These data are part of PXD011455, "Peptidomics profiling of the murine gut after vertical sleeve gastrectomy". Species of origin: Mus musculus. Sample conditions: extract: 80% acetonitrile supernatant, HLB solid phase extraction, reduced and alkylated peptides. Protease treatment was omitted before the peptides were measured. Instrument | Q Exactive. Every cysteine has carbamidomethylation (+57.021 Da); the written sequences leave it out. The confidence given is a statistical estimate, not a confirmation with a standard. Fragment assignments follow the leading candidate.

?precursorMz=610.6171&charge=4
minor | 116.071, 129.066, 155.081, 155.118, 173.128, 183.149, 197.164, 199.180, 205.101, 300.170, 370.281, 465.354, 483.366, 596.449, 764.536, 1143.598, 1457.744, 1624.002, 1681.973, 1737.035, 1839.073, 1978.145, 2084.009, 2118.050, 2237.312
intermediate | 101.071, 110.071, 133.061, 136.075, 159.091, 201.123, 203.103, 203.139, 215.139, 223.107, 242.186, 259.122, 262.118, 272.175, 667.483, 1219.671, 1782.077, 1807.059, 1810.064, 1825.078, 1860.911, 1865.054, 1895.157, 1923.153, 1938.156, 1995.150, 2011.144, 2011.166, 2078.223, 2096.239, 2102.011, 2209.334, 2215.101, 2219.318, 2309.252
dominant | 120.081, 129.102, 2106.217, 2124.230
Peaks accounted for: {"y2": 203.139, "b2": 242.186, "b3": 370.281, "b4": 483.366, "b5": 596.449, "b6": 667.483, "b7": 764.536, "b14": 1624.002, "b15": 1810.064, "b16": 1923.153, "b19": 2124.230, "b20": 2237.312, "b4-H2O": 465.354, "b19-H2O": 2106.217, "b20-H2O": 2219.318, "a15": 1782.077, "a16": 1895.157, "a19": 2096.239, "SI-CO internal": 173.128, "SI internal": 201.123, "WI-CO internal": 272.175, "WI internal": 300.170, "immonium Y": 136.075, "immonium W": 159.091}
Suggested sequence: KIKIIAPPERKYSVWIGGSILA
Est. probability: 99%
Monoisotopic mass: 2438.4413 Da; Precursor error: -0.8 ppm; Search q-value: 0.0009; Precursor neutral mass: 2438.439 Da